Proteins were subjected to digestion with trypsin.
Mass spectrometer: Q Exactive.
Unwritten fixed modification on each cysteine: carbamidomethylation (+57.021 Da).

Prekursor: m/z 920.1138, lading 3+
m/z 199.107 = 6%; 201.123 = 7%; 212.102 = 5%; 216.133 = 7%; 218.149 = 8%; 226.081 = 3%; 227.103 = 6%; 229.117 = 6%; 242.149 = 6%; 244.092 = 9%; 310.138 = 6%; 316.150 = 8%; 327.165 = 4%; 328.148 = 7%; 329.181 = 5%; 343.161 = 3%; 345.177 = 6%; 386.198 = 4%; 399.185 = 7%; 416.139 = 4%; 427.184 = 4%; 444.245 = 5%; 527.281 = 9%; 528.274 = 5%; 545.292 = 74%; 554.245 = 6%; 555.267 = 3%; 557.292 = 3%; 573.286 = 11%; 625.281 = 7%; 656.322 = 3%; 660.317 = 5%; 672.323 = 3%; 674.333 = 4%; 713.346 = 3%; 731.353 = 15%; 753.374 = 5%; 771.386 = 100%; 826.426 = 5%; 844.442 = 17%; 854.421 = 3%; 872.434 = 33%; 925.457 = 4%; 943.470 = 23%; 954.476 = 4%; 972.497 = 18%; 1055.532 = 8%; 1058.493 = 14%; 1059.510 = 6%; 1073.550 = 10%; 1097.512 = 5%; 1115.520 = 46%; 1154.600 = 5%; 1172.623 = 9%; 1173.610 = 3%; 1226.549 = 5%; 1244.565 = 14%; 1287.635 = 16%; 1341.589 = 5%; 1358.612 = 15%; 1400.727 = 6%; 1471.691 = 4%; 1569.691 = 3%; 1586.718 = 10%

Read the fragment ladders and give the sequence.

For the precursor at m/z 920.1138 in charge state 3+, the neutral mass is 2757.320 Da.

Stepping through the y ions from the C-terminus, beginning from water plus a proton (19.018):
y2 218.149: +199.131 = tentatively A + K, order unknown
y? 545.292: +327.143 = residues not identified by this step
y? 674.333: +129.041 = E
y? 771.386: +97.053 = P
y? 872.434: +101.048 = T
y? 943.470: +71.036 = A
y? 1058.493: +115.023 = D
y? 1115.520: +57.027 = G
y? 1244.565: +129.045 = E
y? 1358.612: +114.047 = N
y? 1471.691: +113.079 = L/I
y? 1586.718: +115.027 = D
Going from the last y ion to the whole peptide (MH+): 1171.61 = residues not identified by this step

The b series goes from the N-terminus, and its starting value is a proton (1.007):
b2 216.133: +215.126 = tentatively K + S, order unknown
b3 345.177: +129.044 = E
b4 444.245: +99.068 = V
b5 573.286: +129.041 = E
b6 660.317: +87.031 = S
b7 731.353: +71.036 = A
b8 844.442: +113.089 = L/I
b9 972.497: +128.055 = Q
b10 1073.550: +101.053 = T
b11 1172.623: +99.073 = V
b12 1287.635: +115.012 = D
b13 1400.727: +113.092 = L/I

Result: [gap 215.126]EVESALQTVDLNEGDATPE[gap 327.143][gap 199.131], incomplete where a mass is shown. Any L could be I.

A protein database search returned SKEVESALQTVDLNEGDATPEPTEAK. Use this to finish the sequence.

Gap 215.126 -> SK (215.127)
Gap 327.143 -> PTE (327.143)
Gap 199.131 -> AK (199.132)
Calculated mass 2757.319 Da; observed 2757.320 Da.

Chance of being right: 0.99
Assigned peaks: b2-NH3 = 199.107; y2-NH3 = 201.123; b2 = 216.133; y2 = 218.149; int NE-H2O = 226.081; int PE = 227.103; int EV = 229.117; int LQ = 242.149; int NE = 244.092; int VES = 316.150; b3-H2O = 327.165; b3-NH3 = 328.148; y3-H2O = 329.181; int DLN = 343.161; b3 = 345.177; y7++ = 386.198; int ATPE = 399.185; int NEGD = 416.139; b4 = 444.245; y5-H2O = 527.281; y5 = 545.292; int PEPTE = 554.245; b5 = 573.286; int PEPTEA = 625.281; y6-H2O = 656.322; b6 = 660.317; y6 = 674.333; b7-H2O = 713.346; b7 = 731.353; y7-H2O = 753.374; y7 = 771.386; b8-H2O = 826.426; b8 = 844.442; y8-H2O = 854.421; y8 = 872.434; y9-H2O = 925.457; y9 = 943.470; b9-H2O = 954.476; b9 = 972.497; b10-H2O = 1055.532; y10 = 1058.493; b10 = 1073.550; y11-H2O = 1097.512; y11 = 1115.520; b11-H2O = 1154.600; b11 = 1172.623; y12-H2O = 1226.549; y12 = 1244.565; b12 = 1287.635; y13-NH3 = 1341.589; y13 = 1358.612; b13 = 1400.727; y14 = 1471.691; y15-NH3 = 1569.691; y15 = 1586.718